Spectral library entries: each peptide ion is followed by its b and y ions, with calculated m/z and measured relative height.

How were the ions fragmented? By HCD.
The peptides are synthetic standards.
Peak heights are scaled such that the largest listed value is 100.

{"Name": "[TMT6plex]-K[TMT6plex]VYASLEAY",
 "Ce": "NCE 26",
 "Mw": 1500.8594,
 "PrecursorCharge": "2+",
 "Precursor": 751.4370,
 "mass": [182.081, 253.118, 382.161, 460.802, 504.318, 560.860, 587.428, 625.381, 660.900, 686.497, 849.560, 920.597, 1007.629, 1120.713, 1249.756],
 "height": [5, 4, 1, 6, 14, 21, 3, 100, 77, 2, 2, 4, 4, 4, 4],
 "label": ["y1", "y2", "y3", "b4(2+)", "b5(2+)", "b6(2+)", "b1", "b7(2+)", "b8(2+)", "b2", "b3", "b4", "b5", "b6", "b7"]}

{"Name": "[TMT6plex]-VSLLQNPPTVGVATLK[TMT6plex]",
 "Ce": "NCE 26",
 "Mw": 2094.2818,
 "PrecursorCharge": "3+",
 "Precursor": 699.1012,
 "mass": [245.184, 376.276, 489.360, 529.355, 590.407, 606.382, 642.439, 661.445, 663.403, 760.513, 770.497, 817.534, 884.540, 916.603, 1114.703, 1211.756, 1278.762, 1335.783],
 "height": [4, 39, 15, 5, 28, 83, 12, 40, 3, 10, 25, 48, 100, 6, 11, 4, 5, 4],
 "label": ["y2(2+)", "y1", "y2", "b3", "y3", "y10(2+)", "b4", "y4", "y11(2+)", "y5", "b5", "y6", "b6", "y7", "y9", "y10", "b10", "b11"]}

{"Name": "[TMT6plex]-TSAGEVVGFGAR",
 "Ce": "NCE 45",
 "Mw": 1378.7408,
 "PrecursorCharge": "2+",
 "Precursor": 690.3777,
 "mass": [175.119, 246.156, 303.178, 331.218, 418.250, 450.246, 489.287, 507.267, 546.308, 606.336, 675.351, 705.404, 774.419, 873.488, 891.468, 930.509, 962.505, 1049.537],
 "height": [47, 6, 6, 21, 17, 7, 12, 17, 18, 11, 100, 15, 38, 11, 6, 9, 5, 12],
 "label": ["y1", "y2", "y3", "b1", "b2", "y4", "b3", "y5", "b4", "y6", "b5", "y7", "b6", "b7", "y9", "b8", "y10", "y11"]}

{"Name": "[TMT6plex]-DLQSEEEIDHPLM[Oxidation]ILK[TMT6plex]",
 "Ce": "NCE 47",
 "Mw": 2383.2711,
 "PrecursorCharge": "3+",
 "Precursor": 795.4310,
 "mass": [345.197, 376.276, 458.281, 489.360, 586.340, 602.444, 673.372, 713.338, 749.479, 802.414, 931.457, 1060.500, 1173.584, 1288.611],
 "height": [100, 90, 52, 77, 77, 33, 38, 5, 2, 51, 49, 40, 6, 25],
 "label": ["b1", "y1", "b2", "y2", "b3", "y3", "b4", "b10(2+)", "y4", "b5", "b6", "b7", "b8", "b9"]}

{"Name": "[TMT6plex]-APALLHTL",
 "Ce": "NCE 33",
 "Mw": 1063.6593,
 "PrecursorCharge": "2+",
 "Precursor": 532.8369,
 "mass": [132.102, 233.150, 301.207, 370.208, 416.766, 467.290, 469.297, 483.293, 582.381, 695.465, 764.466, 832.524],
 "height": [1, 14, 20, 27, 72, 64, 13, 2, 56, 100, 2, 3],
 "label": ["y1", "y2", "b1", "y3", "b6(2+)", "b7(2+)", "b3", "y4", "b4", "b5", "y7", "b6"]}

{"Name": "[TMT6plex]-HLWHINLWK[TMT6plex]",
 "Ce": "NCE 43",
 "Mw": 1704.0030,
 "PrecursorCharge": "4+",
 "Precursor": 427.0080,
 "mass": [184.118, 268.489, 333.700, 344.198, 367.229, 376.276, 402.229, 458.771, 480.313, 515.793, 562.355, 666.393, 675.439, 803.451],
 "height": [4, 1, 7, 3, 44, 100, 41, 4, 42, 6, 17, 29, 1, 4],
 "label": ["b1(2+)", "b4(3+)", "b3(2+)", "b6(3+)", "b1", "y1", "b4(2+)", "b5(2+)", "b2", "b6(2+)", "y2", "b3", "y3", "b4"]}

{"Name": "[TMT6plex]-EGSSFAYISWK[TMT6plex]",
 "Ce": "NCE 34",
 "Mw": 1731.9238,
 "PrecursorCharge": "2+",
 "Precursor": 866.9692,
 "mass": [359.213, 376.276, 416.234, 503.266, 562.355, 590.298, 649.387, 737.367, 762.471, 808.404, 925.534, 971.467, 996.572, 1084.551, 1143.640, 1171.583, 1230.672, 1317.704, 1357.663, 1374.725],
 "height": [55, 83, 16, 26, 39, 32, 100, 38, 40, 61, 30, 71, 17, 42, 9, 26, 10, 5, 7, 18],
 "label": ["b1", "y1", "b2", "b3", "y2", "b4", "y3", "b5", "y4", "b6", "y5", "b7", "y6", "b8", "y7", "b9", "y8", "y9", "b10", "y10"]}

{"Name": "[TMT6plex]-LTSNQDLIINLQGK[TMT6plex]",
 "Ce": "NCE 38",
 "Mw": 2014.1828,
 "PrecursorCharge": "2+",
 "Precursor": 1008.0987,
 "mass": [343.254, 376.276, 433.297, 444.302, 531.334, 561.356, 645.377, 674.440, 773.435, 788.483, 888.462, 901.567, 1001.547, 1014.651, 1114.631, 1127.735, 1227.715, 1242.762, 1341.758],
 "height": [66, 59, 78, 33, 21, 50, 19, 31, 15, 55, 100, 40, 52, 20, 42, 19, 17, 6, 10],
 "label": ["b1", "y1", "y2", "b2", "b3", "y3", "b4", "y4", "b5", "y5", "b6", "y6", "b7", "y7", "b8", "y8", "b9", "y9", "b10"]}

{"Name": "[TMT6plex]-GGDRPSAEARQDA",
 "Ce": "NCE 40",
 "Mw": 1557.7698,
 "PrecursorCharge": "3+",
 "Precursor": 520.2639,
 "mass": [205.082, 287.192, 308.174, 333.140, 344.213, 356.701, 400.217, 435.735, 459.240, 472.725, 489.242, 500.256, 535.775, 550.776, 560.279, 608.289, 613.826, 615.341, 636.800, 689.321, 760.358, 847.390, 944.443],
 "height": [13, 8, 84, 5, 18, 4, 11, 16, 80, 11, 23, 100, 42, 29, 53, 5, 23, 4, 2, 30, 25, 28, 54],
 "label": ["y2", "b1", "b4(2+)", "y3", "b2", "b5(2+)", "b6(2+)", "b7(2+)", "b3", "y9(2+)", "y4", "b8(2+)", "b9(2+)", "y10(2+)", "y5", "y11(2+)", "b10(2+)", "b4", "y12(2+)", "y6", "y7", "y8", "y9"]}

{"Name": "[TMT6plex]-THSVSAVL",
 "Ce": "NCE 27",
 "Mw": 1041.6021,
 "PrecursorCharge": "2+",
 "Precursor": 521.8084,
 "mass": [132.102, 231.170, 327.692, 371.208, 389.239, 406.727, 456.261, 468.277, 555.309, 654.377, 741.409, 812.446, 911.515],
 "height": [2, 10, 15, 30, 1, 100, 39, 2, 3, 6, 3, 12, 2],
 "label": ["y1", "y2", "b4(2+)", "b5(2+)", "y4", "b6(2+)", "b7(2+)", "b2", "b3", "b4", "b5", "b6", "b7"]}

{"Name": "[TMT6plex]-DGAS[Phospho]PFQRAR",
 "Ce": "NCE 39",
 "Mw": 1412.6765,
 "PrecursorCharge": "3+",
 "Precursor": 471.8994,
 "mass": [175.119, 201.632, 246.156, 265.662, 339.196, 345.197, 387.722, 402.219, 473.256, 530.316, 677.384, 774.437],
 "height": [39, 4, 16, 6, 6, 21, 100, 33, 22, 8, 6, 4],
 "label": ["y1", "y3(2+)", "y2", "y4(2+)", "y5(2+)", "b1", "y6(2+)", "b2", "b3", "y4", "y5", "y6"]}

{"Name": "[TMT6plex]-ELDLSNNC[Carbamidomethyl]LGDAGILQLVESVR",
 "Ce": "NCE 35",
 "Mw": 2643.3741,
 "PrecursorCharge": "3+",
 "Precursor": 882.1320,
 "mass": [175.119, 274.187, 359.213, 361.219, 472.297, 490.262, 587.324, 589.330, 700.408, 702.414, 787.440, 830.473, 901.483, 943.557, 1015.526, 1056.641, 1113.663, 1175.556, 1184.700, 1288.641, 1299.727, 1345.662, 1356.748, 1460.689, 1469.832, 1531.726, 1588.747],
 "height": [39, 5, 16, 31, 16, 31, 66, 34, 63, 30, 42, 45, 40, 100, 34, 18, 79, 26, 39, 11, 14, 7, 60, 8, 16, 8, 12],
 "label": ["y1", "y2", "b1", "y3", "b2", "y4", "b3", "y5", "b4", "y6", "b5", "y7", "b6", "y8", "b7", "y9", "y10", "b8", "y11", "b9", "y12", "b10", "y13", "b11", "y14", "b12", "b13"]}

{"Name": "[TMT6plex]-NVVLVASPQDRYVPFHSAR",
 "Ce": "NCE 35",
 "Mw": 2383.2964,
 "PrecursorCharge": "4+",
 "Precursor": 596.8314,
 "mass": [175.119, 235.627, 246.156, 309.161, 333.188, 344.213, 357.688, 443.282, 470.247, 491.585, 542.350, 566.804, 617.315, 655.434, 688.347, 704.909, 714.368, 736.873, 780.389, 786.441, 813.437, 815.908, 825.540, 835.975, 865.442, 921.984, 976.500],
 "height": [36, 6, 5, 2, 14, 22, 6, 81, 19, 5, 86, 21, 10, 89, 6, 6, 32, 52, 46, 16, 8, 100, 6, 10, 51, 35, 8],
 "label": ["y1", "y4(2+)", "y2", "y5(2+)", "y3", "b1", "y6(2+)", "b2", "y4", "y12(3+)", "b3", "y9(2+)", "y5", "b4", "y11(2+)", "b11(2+)", "y6", "y12(2+)", "y13(2+)", "b12(2+)", "y7", "y14(2+)", "b6", "b13(2+)", "y15(2+)", "y16(2+)", "y8"]}

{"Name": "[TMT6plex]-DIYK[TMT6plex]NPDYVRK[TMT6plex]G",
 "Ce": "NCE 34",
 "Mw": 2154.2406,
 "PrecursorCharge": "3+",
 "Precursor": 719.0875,
 "mass": [344.737, 345.197, 426.269, 433.297, 458.281, 489.805, 532.309, 546.826, 589.330, 595.353, 621.345, 652.866, 734.398, 767.959, 783.932, 849.491, 851.530, 861.983, 906.033, 1063.610, 1092.645, 1177.653, 1304.725],
 "height": [4, 35, 100, 8, 11, 6, 8, 18, 4, 3, 8, 28, 6, 3, 3, 10, 17, 4, 18, 10, 6, 4, 17],
 "label": ["y4(2+)", "b1", "y5(2+)", "y2", "b2", "b4(2+)", "y7(2+)", "b5(2+)", "y8(2+)", "b6(2+)", "b3", "b7(2+)", "b8(2+)", "y9(2+)", "b9(2+)", "y10(2+)", "y5", "b10(2+)", "y11(2+)", "y7", "b5", "y8", "b7"]}